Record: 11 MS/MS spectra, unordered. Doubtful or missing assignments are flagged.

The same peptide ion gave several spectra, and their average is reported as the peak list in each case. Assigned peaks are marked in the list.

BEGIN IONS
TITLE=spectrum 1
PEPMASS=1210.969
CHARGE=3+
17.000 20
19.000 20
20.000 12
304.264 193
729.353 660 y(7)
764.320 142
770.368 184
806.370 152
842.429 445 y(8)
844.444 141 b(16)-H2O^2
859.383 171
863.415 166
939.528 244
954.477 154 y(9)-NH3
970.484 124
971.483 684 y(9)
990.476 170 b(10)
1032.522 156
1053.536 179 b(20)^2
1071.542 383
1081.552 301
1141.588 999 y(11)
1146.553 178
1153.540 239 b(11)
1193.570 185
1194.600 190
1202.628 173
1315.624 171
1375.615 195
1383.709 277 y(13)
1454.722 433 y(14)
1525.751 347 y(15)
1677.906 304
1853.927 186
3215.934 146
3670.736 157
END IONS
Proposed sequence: IAAGTQTM[Oxidation]TVYKPITLLAN[Deamidated]TAAEIAVELGNGQEPK 0.90
Chemical formula: C159H264N40O54S; Bonds covered: 9 of 34; From protein: D-xylose-binding periplasmic protein (xylF, P37387)

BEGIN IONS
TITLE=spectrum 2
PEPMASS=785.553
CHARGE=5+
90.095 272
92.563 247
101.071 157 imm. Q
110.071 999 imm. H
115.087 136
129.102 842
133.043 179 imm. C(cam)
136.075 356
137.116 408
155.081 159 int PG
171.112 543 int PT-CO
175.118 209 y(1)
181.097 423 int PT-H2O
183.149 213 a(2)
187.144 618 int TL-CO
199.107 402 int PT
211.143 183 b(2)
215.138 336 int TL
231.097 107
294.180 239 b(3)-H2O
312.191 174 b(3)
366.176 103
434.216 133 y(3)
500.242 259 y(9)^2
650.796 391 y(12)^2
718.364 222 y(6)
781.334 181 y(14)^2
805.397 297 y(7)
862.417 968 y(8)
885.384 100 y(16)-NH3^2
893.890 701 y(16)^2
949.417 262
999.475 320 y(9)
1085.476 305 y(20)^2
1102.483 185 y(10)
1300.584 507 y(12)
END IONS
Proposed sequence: IPTLEEC[Carbamidomethyl]DVC[Carbamidomethyl]HGSGAKPGTQPQTC[Carbamidomethyl]PTCHGSGQVQMR 0.90
Chemical formula: C158H255N51O56S5; Bonds covered: 13 of 35; From protein: Chaperone protein DnaJ (dnaJ, P08622)

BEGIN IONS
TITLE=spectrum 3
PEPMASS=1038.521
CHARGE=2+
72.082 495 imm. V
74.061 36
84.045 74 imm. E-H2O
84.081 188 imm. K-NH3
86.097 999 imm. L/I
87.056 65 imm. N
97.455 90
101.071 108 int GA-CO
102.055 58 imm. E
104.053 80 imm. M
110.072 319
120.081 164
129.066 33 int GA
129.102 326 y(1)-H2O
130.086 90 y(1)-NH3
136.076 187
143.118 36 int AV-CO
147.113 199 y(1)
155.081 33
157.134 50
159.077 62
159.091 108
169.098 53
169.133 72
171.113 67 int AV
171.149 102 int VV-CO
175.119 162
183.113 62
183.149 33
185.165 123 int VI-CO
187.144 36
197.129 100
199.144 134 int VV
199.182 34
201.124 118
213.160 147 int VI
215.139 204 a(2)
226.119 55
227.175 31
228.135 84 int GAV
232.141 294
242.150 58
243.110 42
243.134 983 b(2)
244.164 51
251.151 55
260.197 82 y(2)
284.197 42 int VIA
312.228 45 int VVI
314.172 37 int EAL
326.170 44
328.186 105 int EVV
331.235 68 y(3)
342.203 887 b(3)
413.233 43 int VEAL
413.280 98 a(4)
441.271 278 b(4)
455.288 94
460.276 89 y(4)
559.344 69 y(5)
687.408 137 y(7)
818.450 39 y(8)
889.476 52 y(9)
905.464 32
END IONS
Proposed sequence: IEVVIAN[Deamidated]NDAM[Oxidation]AMGAVEALK 0.55; alternatively IEVVIANN[Deamidated]DAM[Oxidation]AMGAVEALK 0.45
Localization is not certain.
From protein: D-galactose/methyl-galactoside binding periplasmic protein MglB (mglB, P0AEE5)

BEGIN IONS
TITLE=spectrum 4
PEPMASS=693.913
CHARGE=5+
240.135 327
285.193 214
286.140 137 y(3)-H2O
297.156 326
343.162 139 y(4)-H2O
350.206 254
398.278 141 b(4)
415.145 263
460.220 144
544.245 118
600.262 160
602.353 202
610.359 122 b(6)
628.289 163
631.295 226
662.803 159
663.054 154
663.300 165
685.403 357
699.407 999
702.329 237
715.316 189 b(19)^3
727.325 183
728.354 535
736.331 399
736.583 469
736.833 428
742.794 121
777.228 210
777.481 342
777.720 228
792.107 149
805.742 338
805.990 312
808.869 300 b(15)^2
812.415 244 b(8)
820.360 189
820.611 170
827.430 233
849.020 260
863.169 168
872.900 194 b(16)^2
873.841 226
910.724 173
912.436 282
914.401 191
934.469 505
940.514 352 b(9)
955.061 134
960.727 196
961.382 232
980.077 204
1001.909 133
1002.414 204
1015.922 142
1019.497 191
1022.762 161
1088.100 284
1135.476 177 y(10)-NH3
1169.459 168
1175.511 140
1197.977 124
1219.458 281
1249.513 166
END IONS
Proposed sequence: IVGKPDSDKPSMDMDQHFN[Deamidated]GINHTFEYGDGI 0.50; alternatively IVGKPDSDKPSMDMDQHFNGIN[Deamidated]HTFEYGDGI 0.10; alternatively something else 0.40
Localization is not certain.

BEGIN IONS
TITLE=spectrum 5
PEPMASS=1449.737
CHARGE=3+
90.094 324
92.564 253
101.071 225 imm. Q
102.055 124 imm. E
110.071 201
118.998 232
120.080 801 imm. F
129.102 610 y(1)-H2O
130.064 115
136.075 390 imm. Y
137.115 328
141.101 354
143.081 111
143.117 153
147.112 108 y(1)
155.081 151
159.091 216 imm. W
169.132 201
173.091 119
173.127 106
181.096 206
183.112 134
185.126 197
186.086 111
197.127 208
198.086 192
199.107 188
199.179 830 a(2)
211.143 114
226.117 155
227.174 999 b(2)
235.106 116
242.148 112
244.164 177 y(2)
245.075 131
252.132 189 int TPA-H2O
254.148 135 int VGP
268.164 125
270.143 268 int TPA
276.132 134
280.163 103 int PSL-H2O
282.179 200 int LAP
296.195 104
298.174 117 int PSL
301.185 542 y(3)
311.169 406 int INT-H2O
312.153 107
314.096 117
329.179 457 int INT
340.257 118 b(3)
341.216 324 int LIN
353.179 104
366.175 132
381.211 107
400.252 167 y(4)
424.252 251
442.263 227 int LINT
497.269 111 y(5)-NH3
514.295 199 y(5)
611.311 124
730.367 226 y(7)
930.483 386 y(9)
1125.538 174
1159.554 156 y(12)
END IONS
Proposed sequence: ILINTPASQGGIGDLYNFKLAPSLTLGCGSWGGN[Deamidated]SISENVGPK 0.55; alternatively something else 0.45

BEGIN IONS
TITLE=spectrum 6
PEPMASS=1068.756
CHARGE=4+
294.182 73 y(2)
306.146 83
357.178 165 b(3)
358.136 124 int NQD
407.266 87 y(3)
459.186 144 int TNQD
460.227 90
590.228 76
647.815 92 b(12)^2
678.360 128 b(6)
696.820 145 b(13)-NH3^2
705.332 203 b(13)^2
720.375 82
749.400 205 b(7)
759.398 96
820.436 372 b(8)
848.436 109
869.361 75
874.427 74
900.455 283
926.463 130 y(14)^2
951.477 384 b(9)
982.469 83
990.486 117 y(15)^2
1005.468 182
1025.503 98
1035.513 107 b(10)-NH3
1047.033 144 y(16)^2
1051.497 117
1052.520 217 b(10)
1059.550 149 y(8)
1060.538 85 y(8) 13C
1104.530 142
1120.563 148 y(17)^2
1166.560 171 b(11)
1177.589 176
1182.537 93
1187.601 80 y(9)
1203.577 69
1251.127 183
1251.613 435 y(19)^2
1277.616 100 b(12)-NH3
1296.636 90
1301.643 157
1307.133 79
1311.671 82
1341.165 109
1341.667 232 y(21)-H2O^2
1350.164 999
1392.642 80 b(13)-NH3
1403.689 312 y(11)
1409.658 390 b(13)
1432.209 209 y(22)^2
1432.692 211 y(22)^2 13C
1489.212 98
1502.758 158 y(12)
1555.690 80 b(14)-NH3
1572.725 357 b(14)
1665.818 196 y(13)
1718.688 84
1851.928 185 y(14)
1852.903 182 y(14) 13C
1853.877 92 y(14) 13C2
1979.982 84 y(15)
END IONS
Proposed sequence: INELAHAAMTNQDYPTFN[Deamidated]FLQWYVSEQHEEEKLFK 0.99
Chemical formula: C195H279N47O60S; Bonds covered: 22 of 34; From protein: Bacterial non-heme ferritin (ftnA, P0A998)

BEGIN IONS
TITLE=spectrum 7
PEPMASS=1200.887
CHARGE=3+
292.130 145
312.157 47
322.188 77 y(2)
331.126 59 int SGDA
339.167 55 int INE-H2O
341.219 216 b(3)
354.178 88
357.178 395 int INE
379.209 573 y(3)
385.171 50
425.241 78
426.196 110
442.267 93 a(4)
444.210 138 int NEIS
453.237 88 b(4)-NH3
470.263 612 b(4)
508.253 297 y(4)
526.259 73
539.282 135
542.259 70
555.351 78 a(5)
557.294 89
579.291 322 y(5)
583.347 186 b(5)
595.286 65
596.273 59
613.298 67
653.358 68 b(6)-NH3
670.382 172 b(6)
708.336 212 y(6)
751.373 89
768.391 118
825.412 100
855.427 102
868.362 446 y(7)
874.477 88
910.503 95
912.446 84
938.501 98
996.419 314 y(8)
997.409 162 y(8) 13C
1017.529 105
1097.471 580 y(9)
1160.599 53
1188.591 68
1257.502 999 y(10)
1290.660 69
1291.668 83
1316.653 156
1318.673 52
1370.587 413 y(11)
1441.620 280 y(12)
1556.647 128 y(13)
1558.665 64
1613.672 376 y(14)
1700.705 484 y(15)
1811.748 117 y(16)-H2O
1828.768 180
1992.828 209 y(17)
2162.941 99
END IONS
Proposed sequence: IINEISPAAN[Deamidated]TALEGLYQ[Deamidated]SGDALC[Carbamidomethyl]TQC[Carbamidomethyl]EAEGFR 0.95
Chemical formula: C152H238N40O57S2; Bonds covered: 19 of 32; From protein: Aminopeptidase N (pepN, P04825)

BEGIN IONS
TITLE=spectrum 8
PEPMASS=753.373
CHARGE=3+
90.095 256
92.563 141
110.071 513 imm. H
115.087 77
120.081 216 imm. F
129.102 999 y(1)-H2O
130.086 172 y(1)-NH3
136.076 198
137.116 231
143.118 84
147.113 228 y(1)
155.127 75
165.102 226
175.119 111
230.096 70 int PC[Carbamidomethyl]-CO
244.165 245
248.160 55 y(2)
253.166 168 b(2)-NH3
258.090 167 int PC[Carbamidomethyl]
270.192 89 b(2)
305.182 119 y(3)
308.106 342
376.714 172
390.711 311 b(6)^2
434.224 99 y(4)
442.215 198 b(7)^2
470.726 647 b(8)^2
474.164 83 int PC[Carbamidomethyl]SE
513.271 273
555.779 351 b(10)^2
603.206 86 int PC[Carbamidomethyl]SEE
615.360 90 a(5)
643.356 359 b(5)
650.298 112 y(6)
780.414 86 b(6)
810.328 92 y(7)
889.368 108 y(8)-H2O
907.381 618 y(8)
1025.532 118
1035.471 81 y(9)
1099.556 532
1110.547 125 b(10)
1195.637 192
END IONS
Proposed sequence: IRFPEHCGIGIKPC[Carbamidomethyl]SEEGTK 0.99
Chemical formula: C97H156N28O30S2; Bonds covered: 14 of 19; From protein: Isocitrate dehydrogenase [NADP] (icd, P08200)

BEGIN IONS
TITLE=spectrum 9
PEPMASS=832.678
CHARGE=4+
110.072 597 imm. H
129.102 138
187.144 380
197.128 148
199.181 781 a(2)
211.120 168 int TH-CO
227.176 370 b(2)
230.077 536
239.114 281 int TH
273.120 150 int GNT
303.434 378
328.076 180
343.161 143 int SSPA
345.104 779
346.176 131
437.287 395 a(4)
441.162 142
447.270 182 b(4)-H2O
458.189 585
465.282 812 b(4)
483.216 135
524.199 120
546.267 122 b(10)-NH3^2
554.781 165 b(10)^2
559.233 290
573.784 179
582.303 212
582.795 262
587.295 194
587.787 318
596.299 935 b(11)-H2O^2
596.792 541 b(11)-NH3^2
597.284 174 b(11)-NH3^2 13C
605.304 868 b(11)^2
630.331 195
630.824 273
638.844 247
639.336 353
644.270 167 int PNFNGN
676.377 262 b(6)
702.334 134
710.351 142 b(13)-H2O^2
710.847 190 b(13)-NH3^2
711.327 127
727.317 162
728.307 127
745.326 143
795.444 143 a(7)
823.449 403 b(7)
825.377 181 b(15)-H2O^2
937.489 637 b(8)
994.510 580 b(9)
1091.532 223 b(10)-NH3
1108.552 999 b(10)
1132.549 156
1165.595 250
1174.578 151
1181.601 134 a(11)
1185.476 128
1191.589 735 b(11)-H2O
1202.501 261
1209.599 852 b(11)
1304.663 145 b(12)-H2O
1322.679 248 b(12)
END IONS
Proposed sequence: IITHPNFNGNTLDN[Deamidated]DIM[Oxidation]LIKLSSPATLN[Deamidated]SR 0.85; alternatively something else 0.15
Chemical formula: C144H235N39O49S; Bonds covered: 9 of 29

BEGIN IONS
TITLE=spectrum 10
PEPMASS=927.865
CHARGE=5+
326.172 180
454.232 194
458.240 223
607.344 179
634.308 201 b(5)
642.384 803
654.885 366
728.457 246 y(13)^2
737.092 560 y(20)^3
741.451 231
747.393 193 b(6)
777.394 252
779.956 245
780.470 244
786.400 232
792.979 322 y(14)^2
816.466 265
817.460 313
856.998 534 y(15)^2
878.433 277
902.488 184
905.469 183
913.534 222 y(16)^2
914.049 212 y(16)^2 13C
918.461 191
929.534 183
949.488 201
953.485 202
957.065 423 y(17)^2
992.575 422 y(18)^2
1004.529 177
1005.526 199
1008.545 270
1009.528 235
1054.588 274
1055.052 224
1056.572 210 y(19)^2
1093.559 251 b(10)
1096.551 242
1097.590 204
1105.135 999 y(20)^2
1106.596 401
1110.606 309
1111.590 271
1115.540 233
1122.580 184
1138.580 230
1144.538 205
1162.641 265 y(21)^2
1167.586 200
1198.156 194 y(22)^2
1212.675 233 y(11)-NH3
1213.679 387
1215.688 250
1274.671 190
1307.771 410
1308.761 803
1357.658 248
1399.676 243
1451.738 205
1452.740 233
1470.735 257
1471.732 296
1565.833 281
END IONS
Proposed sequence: INFMQIAAGFGLETC[Carbamidomethyl]DLN[Deamidated]N[Deamidated]EADPQASLQEIINRPGPALIHVR 0.90
Chemical formula: C202H320N56O65S2; Bonds covered: 13 of 41; From protein: Acetolactate synthase isozyme 1 large subunit (ilvB, P08142)

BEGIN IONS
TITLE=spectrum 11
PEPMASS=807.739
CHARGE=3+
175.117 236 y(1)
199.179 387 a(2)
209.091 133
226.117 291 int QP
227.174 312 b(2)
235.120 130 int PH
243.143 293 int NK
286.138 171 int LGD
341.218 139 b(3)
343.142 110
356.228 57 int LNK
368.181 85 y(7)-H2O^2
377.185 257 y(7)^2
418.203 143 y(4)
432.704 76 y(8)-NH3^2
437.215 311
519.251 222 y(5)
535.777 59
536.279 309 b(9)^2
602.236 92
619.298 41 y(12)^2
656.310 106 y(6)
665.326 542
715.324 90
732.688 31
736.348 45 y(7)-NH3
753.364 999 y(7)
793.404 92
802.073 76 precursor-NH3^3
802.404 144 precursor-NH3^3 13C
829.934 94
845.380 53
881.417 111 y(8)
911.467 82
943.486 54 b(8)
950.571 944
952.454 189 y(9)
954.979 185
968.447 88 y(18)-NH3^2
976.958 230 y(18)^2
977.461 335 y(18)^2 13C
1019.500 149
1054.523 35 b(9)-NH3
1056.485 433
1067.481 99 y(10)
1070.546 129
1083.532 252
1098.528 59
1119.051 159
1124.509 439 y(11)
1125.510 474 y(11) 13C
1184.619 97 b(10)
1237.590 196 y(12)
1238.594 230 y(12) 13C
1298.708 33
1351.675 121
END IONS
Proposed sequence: ILNKPMN[Deamidated]MQLLGDAQPHTGGER 0.95
Chemical formula: C102H169N31O33S2; Bonds covered: 15 of 21; From protein: ATP-dependent RNA helicase DeaD (deaD, P0A9P6)

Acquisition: The sample analysed here came from Escherichia coli. The technique used to fragment the peptides was HCD.